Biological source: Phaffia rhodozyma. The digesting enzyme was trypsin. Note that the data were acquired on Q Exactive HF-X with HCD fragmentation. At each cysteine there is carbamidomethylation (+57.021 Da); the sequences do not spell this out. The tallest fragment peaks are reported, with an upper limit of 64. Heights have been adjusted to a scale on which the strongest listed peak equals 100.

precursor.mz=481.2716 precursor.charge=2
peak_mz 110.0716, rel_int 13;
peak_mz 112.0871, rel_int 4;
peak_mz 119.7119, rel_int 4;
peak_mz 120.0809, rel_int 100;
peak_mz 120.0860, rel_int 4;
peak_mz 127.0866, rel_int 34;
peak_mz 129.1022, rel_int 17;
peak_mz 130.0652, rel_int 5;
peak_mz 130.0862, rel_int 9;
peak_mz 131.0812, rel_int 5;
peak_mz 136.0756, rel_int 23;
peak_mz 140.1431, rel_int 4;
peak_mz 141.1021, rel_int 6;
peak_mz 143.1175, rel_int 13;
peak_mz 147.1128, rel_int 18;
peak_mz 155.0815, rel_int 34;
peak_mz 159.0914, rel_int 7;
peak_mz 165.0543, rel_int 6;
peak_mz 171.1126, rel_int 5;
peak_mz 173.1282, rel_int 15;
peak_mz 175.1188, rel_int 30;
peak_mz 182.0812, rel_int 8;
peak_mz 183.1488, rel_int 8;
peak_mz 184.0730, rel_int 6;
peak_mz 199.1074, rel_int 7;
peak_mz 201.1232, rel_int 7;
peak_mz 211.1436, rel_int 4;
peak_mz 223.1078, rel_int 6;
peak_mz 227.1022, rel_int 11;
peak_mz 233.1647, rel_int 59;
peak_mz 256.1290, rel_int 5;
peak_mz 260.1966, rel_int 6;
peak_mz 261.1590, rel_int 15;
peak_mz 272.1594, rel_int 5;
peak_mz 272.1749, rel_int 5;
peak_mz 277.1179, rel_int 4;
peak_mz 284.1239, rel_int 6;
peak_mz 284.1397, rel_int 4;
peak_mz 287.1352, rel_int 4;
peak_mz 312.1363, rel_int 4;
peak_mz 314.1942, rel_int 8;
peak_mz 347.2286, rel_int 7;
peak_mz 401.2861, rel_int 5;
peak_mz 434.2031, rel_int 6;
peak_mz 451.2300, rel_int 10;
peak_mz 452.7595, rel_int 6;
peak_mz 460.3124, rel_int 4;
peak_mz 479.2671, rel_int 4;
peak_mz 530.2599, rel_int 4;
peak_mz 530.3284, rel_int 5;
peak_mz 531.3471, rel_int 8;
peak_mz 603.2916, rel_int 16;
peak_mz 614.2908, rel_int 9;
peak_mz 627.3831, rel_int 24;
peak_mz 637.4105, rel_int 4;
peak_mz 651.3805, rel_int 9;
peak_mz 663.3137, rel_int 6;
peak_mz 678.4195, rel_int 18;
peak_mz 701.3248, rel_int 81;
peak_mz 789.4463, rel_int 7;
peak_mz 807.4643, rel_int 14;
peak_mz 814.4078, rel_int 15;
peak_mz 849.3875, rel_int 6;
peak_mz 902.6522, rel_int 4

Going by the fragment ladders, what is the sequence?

The 2+ precursor ion, m/z 481.2716, has neutral mass 960.529 Da.

y series | from C-terminus | start H2O + H+ (19.018):
y1 147.1128: +128.0950 = K
y2 260.1966: +113.0838 = L/I
y3 347.2286: +87.0320 = S
y4 460.3124: +113.0838 = L/I
y5 531.3471: +71.0347 = A
y6 678.4195: +147.0724 = F
y7 807.4643: +129.0448 = E
What remains between the final y ion and the whole peptide (MH+)? 154.07 = a gap that fits G + P (order open)

b series, reading in from the N-terminus, initial value a proton (1.007):
b2 155.0815: +154.0742 = a gap that fits G + P (order open)
b3 284.1239: +129.0424 = E

So far the sequence reads [154.0742 Da]EFALSLK, with masses in place of the unread parts. Leu and Ile weigh the same, so both are written L.

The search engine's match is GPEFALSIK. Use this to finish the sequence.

The gap of 154.0742 is GP, calculated 154.074.
Total: 960.528 Da calculated, 960.529 Da from the precursor.

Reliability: 0.99
Annotated peaks: 120.0809 [imm(F)]; 127.0866 [a2]; 129.1022 [y1-H2O]; 130.0862 [y1-NH3]; 147.1128 [y1]; 155.0815 [b2]; 256.1290 [a3]; 260.1966 [y2]; 272.1594 [int ALS]; 284.1239 [b3]; 347.2286 [y3]; 452.7595 [y8^2+]; 460.3124 [y4]; 531.3471 [y5]; 678.4195 [y6]; 789.4463 [y7-H2O]; 807.4643 [y7]
Likely co-fragmented peptide: FLSYFER/2 at m/z 481.24, with 175.1188 [y1]; 261.1590 [b2]; 451.2300 [y3]; 614.2908 [y4]; 701.3248 [y5]; 814.4078 [y6]